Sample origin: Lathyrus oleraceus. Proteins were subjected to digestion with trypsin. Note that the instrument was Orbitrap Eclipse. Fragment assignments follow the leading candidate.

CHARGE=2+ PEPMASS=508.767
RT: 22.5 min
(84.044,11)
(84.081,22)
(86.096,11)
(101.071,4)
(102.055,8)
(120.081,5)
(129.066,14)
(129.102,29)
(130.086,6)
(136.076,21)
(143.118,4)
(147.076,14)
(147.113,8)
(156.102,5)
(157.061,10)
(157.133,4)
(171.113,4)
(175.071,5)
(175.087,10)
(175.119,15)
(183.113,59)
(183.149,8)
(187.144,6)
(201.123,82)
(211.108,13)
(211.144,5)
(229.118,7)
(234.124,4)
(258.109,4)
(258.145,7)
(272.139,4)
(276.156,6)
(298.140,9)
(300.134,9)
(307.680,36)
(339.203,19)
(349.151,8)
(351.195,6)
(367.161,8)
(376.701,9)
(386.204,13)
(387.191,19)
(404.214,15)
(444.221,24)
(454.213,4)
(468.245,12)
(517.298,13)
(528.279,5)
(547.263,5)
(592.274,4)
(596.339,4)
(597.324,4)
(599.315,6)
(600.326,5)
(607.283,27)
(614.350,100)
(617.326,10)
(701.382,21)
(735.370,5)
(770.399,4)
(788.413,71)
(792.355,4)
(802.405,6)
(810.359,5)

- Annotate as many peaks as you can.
  147.113 y1 +K; 276.156 y2 +E; 404.214 y3 +Q; 517.298 y4 +L; 614.350 y5 +P; 307.680 y5^2; 701.382 y6 +S; 351.195 y6^2; 788.413 y7 +S; 229.118 b2 +EV; 129.102 y1-18; 130.086 y1-17; 258.145 y2-18; 386.204 y3-18; 387.191 y3-17; 596.339 y5-18; 597.324 y5-17; 770.399 y7-18; 211.108 b2-18; 298.140 b3-18; 102.055 a1; 201.123 a2; 147.076 int. SS-28; 157.061 int. SS-18; 175.071 int. SS; 183.149 int. PL-28; 211.144 int. PL; 258.109 int. QE; 339.203 int. PLQ; 468.245 int. PLQE; 84.044 Imm-E-18; 84.081 Imm-K-17; 86.096 Imm-L/I; 101.071 Imm-Q

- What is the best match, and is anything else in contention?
  EVSSPLQEK
Estimated probability: 0.99

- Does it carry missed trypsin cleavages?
  Count: 0.

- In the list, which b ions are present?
  b2.

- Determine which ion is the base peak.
  mz=614.350; ion=y5; description=the last 5 residues (PLQEK), charge 1+